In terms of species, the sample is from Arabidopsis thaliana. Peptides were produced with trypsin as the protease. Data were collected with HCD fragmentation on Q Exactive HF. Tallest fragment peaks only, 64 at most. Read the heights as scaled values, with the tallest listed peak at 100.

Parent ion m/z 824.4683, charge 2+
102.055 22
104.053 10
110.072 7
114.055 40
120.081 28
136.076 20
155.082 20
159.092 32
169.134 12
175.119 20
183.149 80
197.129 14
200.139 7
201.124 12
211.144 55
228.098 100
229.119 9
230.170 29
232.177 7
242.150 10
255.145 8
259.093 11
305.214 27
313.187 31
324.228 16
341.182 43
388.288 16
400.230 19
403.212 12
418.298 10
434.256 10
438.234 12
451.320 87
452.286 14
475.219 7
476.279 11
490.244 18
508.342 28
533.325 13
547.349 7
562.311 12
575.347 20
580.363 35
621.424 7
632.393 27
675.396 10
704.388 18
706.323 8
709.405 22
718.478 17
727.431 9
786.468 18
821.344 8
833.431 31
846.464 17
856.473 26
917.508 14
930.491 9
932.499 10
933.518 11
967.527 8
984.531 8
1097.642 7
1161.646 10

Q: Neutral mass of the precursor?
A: Computed: 1646.922 Da. Method: (m/z − 1.00728) × 2.

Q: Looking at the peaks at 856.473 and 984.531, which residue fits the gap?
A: The observed gap, 128.058, agrees with the residue mass of glutamine (Q), 128.059.

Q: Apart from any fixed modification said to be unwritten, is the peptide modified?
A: Yes, record acetylation on the N-terminus and a TMTpro tag on K11.

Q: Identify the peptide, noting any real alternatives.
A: (+42.01)-ANLPILQFEEK(+304.21) (99%)

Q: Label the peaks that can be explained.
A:
m/z 451.320: y(1)
m/z 580.363: y(2)
m/z 709.405: y(3)
m/z 856.473: y(4)
m/z 984.531: y(5)
m/z 114.055: b(1)
m/z 228.098: b(2)
m/z 341.182: b(3)
m/z 438.234: b(4)
m/z 313.187: a(3)
m/z 324.228: LPI internal
m/z 452.286: PILQ internal
m/z 102.055: Imm-E
m/z 120.081: Imm-F
m/z 305.214: cleaved tag

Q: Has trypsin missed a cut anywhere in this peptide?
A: None.

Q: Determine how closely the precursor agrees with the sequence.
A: The calculated m/z is 824.4675, so the error is +1.0 ppm.

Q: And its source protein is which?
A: Probable pre-mRNA-splicing factor ATP-dependent RNA helicase DEAH4 (At1g27900, Q93Y16), residues 2 to 12; number of other genes with the same peptide: 1.

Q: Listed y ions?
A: y1, y2, y3, y4 and y5.